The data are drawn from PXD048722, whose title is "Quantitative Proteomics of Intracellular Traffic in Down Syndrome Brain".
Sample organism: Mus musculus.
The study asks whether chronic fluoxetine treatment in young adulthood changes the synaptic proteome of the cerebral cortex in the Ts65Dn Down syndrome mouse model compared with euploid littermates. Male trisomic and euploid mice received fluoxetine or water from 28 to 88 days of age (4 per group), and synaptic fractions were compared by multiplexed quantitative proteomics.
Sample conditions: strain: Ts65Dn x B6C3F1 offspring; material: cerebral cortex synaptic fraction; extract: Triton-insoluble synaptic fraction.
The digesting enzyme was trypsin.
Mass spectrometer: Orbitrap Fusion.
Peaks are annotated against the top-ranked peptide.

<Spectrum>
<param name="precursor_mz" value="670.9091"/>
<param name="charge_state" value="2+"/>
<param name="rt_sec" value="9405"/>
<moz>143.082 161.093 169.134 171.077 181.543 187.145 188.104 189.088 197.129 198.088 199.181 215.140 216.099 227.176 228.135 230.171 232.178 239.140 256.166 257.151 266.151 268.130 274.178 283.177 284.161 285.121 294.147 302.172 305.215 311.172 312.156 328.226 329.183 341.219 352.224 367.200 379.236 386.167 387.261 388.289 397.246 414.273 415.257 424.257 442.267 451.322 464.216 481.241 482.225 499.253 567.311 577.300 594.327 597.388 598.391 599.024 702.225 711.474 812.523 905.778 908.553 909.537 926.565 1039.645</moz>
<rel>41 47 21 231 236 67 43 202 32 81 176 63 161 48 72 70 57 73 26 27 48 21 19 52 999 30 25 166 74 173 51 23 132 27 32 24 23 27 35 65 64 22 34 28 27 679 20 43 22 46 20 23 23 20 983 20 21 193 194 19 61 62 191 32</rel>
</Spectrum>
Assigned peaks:
451.32  y1 +K[TMTpro]
598.39  y2 +F
711.47  y3 +L
812.52  y4 +T
926.57  y5 +N
1039.65  y6 +I
189.09  b2 +ST
302.17  b3 +L
415.26  b4 +I
908.55  y5-H2O
909.54  y5-NH3
171.08  b2-H2O
284.16  b3-H2O
397.25  b4-H2O
161.09  a2
274.18  a3
387.26  a4
187.15  int TL-CO
188.10  int NT-CO
197.13  int TL-H2O
198.09  int NT-H2O
199.18  int LI-CO
215.14  int TL
216.10  int NT
227.18  int LI
228.14  int IN
311.17  int INT-H2O
328.23  int TLI
329.18  int INT
341.22  int LIN
442.27  int TLIN
305.22  tag ion
Call: STLINTLFK[TMTpro]
Estimated confidence: very strong
PTMs: a TMTpro tag on K9 | Theoretical neutral mass: 1339.8036 Da | Precursor mass error: +0.0 ppm | Explained intensity: 81% | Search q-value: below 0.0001 | Protein: Septin-9 (Septin9, Q80UG5) | Protein positions: 310-318 | Organism: Mus musculus | Stretches of unproven order: S1-T2